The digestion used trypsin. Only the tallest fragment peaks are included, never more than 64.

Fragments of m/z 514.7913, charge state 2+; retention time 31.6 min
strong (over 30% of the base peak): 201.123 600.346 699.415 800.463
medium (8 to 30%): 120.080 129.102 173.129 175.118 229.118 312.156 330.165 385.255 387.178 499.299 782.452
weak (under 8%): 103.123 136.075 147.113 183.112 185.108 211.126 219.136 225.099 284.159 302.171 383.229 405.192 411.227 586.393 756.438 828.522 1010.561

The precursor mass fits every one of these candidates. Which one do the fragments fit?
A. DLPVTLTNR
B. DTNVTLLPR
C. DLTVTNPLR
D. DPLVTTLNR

C, i.e. DLTVTNPLR. b and y ions matched in the spectrum: 3 for A, 2 for B, 8 for C and 1 for D.

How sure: almost certain
Fragment annotation: 175.12 = y1; 201.12 = a2; 229.12 = b2; 302.17 = a3; 312.16 = b3-H2O; 330.17 = b3; 385.26 = y3; 411.23 = b4-H2O; 499.30 = y4; 600.35 = y5; 699.42 = y6; 782.45 = y7-H2O; 800.46 = y7